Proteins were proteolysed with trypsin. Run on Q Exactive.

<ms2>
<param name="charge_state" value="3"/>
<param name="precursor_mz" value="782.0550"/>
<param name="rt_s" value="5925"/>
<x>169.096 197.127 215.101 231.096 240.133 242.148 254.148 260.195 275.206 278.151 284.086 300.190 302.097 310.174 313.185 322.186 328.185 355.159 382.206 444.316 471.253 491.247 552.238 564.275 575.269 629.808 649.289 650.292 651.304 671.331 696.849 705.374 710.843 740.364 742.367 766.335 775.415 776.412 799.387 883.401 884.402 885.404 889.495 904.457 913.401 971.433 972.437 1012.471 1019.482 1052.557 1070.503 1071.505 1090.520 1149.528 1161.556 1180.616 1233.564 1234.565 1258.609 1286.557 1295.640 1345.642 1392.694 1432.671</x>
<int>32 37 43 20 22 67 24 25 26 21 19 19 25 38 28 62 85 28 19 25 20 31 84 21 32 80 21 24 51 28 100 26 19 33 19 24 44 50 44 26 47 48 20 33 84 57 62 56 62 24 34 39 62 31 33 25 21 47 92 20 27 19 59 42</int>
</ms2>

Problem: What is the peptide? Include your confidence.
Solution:
1) AAVASAAEAGISSPAADESEDALLK 99%

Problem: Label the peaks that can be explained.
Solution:
240.133 → int(PAA)
242.148 → b3
260.195 → y2
313.185 → b4
355.159 → int(PAAD)
382.206 → b5-H2O
444.316 → y4
471.253 → b6
629.808 → y12++
671.331 → b8
742.367 → b9
775.415 → y7
799.387 → b10
904.457 → y8
1019.482 → y9
1090.520 → y10
1161.556 → y11
1258.609 → y12
1345.642 → y13
1432.671 → y14

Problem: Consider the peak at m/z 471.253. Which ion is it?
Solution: At m/z 471.253: b6, corresponding to the first 6 residues (AAVASA), charge 1+.

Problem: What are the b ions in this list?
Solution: b3, b4, b6, b8, b9 and b10.

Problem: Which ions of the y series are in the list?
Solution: y2, y4, y7, y8, y9, y10, y11, y12, y13 and y14.